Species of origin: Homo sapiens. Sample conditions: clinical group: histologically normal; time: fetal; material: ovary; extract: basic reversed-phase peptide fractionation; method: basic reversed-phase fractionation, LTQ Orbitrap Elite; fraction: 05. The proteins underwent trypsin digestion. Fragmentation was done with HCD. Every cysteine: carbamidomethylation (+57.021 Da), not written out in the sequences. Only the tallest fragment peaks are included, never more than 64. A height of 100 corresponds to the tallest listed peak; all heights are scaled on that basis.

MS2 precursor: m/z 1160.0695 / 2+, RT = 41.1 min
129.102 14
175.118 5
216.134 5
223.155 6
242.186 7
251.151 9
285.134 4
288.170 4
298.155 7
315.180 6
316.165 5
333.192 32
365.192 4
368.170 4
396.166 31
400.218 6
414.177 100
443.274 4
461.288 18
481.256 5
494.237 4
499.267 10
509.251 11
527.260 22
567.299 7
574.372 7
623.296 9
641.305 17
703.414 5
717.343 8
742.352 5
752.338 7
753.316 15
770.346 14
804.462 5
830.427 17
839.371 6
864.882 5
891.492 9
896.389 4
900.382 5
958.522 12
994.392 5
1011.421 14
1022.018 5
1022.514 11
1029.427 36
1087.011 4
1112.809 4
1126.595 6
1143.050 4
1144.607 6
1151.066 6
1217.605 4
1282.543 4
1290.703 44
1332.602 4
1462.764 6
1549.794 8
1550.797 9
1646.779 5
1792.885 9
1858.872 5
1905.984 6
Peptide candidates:
#1 EFHLNESGDPSSKSTEIKWK (99%)
Theoretical neutral mass: 2318.1179 Da
Mass error: +2.8 ppm
Share of listed intensity explained: 83%
Cleavages seen: 14 of 19
Protein match: Protein SET (SET, Q01105)
Neutral mass: 2318.124 Da
Order not fixed by the main ion series: E1-F2, G8-D9, P10-K13
What each peak is: 414.177 [b3], 1290.703 [y11], 1029.427 [b9], 333.192 [y2], 396.166 [b3-H2O], 527.260 [b4], 461.288 [y3], 641.305 [b5], 753.316 [b6-NH3], 770.346 [b6], 1011.421 [b9-H2O], 129.102 [y1-H2O], 1022.514 [y18++ 13C], 509.251 [b4-H2O], 499.267 [a4], 1792.885 [y16], 623.296 [b5-H2O], 251.151 [int. HL], 891.492 [y7], 1550.797 [y14 13C], 1549.794 [y14], 752.338 [b6-H2O], 574.372 [y4], 242.186 [int. IK], 839.371 [b7-H2O], 1151.066 [prec-H2O++], 400.218 [int. PSSK], 223.155 [int. HL-CO], 1462.764 [y13], 315.180 [y2-H2O], 1022.018 [y18++], 804.462 [y6], 742.352 [a6], 864.882 [b16-NH3++], 316.165 [y2-NH3], 1858.872 [b17], 703.414 [y5], 216.134 [int. SK], 285.134 [int. FH], 365.192 [int. HLN], 443.274 [y3-H2O], 1282.543 [b12-H2O], 1087.011 [b19++], 494.237 [int. HLNE], 896.389 [b8-H2O]